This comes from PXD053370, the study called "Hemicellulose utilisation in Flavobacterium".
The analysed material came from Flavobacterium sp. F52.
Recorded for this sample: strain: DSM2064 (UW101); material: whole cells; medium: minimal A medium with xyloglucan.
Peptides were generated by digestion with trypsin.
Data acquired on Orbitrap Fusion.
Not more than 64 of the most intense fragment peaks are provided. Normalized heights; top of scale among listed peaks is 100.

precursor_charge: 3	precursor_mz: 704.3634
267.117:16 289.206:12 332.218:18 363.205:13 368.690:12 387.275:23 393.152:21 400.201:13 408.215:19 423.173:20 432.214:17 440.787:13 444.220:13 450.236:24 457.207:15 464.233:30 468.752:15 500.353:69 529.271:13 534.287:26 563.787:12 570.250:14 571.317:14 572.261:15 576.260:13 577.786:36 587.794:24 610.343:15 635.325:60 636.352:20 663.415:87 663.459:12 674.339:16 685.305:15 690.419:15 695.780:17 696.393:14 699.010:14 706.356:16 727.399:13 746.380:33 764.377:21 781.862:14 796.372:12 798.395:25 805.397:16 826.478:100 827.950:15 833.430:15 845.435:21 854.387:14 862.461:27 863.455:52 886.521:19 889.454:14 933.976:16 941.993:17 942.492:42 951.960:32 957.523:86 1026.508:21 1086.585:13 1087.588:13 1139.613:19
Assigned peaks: {"387.275": "y3", "500.353": "y4", "663.415": "y5", "332.218": "y5++", "826.478": "y6", "957.523": "y7", "827.950": "y13++", "941.993": "y15++", "457.207": "b4", "764.377": "b7", "863.455": "b8", "1026.508": "b9", "577.786": "b10++", "576.260": "b5-H2O", "746.380": "b7-H2O", "845.435": "b8-H2O", "854.387": "b14-NH3++", "423.173": "int. YQM"}
What it could be:
1) EVPMHGIVYQMYYLVLR, confident, 99%
Calculated mass: 2110.0744 Da; Explained intensity: 44%; Measured neutral mass: 2110.068 Da